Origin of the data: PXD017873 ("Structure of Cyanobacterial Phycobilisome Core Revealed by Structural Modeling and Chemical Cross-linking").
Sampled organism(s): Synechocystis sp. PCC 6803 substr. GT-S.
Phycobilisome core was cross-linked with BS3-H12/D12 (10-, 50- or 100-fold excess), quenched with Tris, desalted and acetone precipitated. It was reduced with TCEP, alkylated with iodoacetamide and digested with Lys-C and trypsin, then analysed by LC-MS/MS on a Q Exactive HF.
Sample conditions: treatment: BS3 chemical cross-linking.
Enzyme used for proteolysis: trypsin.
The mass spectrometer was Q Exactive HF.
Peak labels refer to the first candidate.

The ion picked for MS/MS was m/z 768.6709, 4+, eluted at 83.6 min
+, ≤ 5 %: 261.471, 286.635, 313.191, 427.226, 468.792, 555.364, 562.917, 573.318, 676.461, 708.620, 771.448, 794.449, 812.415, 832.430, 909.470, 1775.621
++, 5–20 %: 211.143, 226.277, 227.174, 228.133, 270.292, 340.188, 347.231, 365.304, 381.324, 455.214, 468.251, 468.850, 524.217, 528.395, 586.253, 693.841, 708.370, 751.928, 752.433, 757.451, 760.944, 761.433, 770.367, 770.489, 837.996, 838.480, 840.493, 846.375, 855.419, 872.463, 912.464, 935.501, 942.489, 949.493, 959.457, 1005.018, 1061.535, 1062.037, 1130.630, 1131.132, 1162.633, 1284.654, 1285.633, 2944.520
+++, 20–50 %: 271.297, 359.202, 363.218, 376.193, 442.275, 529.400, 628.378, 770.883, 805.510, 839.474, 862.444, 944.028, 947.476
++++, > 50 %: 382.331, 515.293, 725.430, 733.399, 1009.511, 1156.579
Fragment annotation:
mz,ion
359.202,y3
515.293,y5
628.378,y6
725.430,y7
363.218,y7^2+
839.474,y8
837.996,y16^2+
944.028,y18^2+
1130.630,y21^2+
227.174,b2
812.415,b7
909.470,b8
935.501,y18-NH3^2+
340.188,int. PIE
455.214,int. PIED
586.253,int. PIEDM
1131.132,y21^2+ isotope
Peptide call: ILPIEDMPYLPDGRPIDIALNPLGVPSR (0.90)
Molecular formula: C140H227N35O40S
Mass error: +0.6 ppm
Intensity explained: 29%
From protein: DNA-directed RNA polymerase subunit beta (rpoB, P77965)
Location: 835-862
Taxon: Synechocystis sp.
Order not shown by the fragments: P3-M7, Y9-L10, P11-D12, G13-L20, G24-V25, P26-R28